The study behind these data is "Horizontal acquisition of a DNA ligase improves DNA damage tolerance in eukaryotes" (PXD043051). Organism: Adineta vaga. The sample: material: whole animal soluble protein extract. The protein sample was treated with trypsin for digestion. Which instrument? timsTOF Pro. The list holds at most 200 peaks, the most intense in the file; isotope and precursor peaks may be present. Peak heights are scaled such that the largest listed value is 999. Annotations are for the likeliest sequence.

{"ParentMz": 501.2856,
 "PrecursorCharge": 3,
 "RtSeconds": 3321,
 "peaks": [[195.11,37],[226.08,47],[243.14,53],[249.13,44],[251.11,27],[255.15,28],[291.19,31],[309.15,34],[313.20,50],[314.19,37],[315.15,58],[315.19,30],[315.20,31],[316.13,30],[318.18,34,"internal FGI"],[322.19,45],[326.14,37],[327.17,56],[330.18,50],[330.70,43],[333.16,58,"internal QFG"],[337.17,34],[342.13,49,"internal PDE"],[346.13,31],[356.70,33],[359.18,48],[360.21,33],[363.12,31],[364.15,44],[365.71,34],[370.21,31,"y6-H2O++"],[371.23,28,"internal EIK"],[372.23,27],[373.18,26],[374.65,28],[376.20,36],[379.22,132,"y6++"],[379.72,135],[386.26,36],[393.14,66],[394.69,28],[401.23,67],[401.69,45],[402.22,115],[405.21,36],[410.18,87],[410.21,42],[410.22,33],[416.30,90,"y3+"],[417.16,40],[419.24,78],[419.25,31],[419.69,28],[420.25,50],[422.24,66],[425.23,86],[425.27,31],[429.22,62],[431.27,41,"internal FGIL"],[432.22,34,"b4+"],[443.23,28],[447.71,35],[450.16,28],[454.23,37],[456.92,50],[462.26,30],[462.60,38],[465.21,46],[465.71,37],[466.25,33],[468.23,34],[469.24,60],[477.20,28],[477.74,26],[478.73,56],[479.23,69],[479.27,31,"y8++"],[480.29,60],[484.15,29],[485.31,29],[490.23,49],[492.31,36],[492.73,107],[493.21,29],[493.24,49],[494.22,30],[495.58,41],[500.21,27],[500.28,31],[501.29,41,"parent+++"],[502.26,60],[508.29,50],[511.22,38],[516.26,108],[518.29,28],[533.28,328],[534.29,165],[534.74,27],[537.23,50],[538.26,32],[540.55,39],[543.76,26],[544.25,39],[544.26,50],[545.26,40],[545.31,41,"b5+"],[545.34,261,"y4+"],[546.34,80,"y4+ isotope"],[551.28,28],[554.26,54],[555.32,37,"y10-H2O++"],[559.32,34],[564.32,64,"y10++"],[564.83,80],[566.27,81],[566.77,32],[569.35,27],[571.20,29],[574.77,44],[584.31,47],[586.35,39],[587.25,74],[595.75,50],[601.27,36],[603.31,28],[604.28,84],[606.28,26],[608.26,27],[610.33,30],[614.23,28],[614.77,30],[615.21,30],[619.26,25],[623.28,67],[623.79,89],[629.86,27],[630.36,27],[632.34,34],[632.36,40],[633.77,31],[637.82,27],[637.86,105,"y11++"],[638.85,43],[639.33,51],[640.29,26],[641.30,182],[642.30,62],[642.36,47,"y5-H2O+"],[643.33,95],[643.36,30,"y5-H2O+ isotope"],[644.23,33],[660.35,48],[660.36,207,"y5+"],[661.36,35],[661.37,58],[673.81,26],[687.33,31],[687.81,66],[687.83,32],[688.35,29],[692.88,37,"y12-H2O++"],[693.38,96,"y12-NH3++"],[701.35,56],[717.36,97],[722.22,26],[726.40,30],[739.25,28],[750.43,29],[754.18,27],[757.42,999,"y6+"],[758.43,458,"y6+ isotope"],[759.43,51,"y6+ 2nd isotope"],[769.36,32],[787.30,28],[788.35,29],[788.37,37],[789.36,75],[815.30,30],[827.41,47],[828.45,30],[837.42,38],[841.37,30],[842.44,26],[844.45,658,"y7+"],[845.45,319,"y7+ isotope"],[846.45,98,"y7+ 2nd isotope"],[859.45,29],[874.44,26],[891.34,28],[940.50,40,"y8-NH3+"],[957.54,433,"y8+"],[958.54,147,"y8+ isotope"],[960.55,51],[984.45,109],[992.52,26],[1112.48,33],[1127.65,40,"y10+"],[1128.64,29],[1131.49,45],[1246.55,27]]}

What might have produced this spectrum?
VQFGILSPDEIKR
ID confidence: 0.99

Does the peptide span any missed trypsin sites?
Number missed: 1, directly after K12.

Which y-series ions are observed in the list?
y3, y4, y5, y6, y7, y8, y10 and y11.

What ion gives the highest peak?
That peak, m/z 757.42, is y6+: the last 6 residues (PDEIKR), charge 1+.

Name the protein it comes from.
DNA-directed RNA polymerase subunit (EDS130_LOCUS40686, A0A815QXZ0, Adineta ricciae), residues 21 to 33; the same sequence is also encoded elsewhere (other genes: 7).